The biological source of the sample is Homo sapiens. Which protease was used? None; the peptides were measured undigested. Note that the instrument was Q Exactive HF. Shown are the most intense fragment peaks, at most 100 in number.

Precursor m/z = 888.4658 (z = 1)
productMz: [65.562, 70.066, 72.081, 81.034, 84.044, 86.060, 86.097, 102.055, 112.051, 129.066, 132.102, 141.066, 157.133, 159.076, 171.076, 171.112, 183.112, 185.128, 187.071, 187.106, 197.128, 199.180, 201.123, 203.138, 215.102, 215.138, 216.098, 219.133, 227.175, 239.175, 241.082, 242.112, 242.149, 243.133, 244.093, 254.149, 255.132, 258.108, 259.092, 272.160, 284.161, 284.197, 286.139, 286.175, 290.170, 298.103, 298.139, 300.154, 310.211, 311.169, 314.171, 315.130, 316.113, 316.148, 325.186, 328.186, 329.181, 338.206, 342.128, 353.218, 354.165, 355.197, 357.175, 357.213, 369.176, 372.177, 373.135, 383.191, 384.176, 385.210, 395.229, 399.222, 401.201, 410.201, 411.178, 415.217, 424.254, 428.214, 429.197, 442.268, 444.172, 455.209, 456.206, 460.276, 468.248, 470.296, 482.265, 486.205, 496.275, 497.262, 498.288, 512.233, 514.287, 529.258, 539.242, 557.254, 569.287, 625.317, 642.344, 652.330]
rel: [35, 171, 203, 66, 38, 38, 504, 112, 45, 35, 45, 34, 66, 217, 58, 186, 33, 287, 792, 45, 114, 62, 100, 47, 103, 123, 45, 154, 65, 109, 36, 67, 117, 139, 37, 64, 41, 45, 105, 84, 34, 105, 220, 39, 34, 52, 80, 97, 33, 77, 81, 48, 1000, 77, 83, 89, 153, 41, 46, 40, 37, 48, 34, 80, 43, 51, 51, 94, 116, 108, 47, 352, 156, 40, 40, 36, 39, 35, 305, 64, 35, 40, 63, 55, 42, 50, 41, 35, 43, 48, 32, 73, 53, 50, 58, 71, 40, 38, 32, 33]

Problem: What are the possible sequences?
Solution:
- GEEILGASL 99%

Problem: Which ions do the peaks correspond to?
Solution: imm. E-H2O at 84.044 | imm. L/I at 86.097 | imm. E at 102.055 | y1+ at 132.102 | a2+ at 159.076 | b2+ at 187.071 | y2-H2O+ at 201.123 | int(GAS) at 216.098 | y2+ at 219.133 | int(LGA) at 242.149 | y3-H2O+ at 272.160 | int(ILG) at 284.197 | y3+ at 290.170 | b3+ at 316.113 | y4-H2O+ at 329.181 | int(EEI-H2O) at 354.165 | int(EEI) at 372.177 | a4+ at 401.201 | b4+ at 429.197 | y5-H2O+ at 442.268 | y5+ at 460.276 | b7-H2O+ at 652.330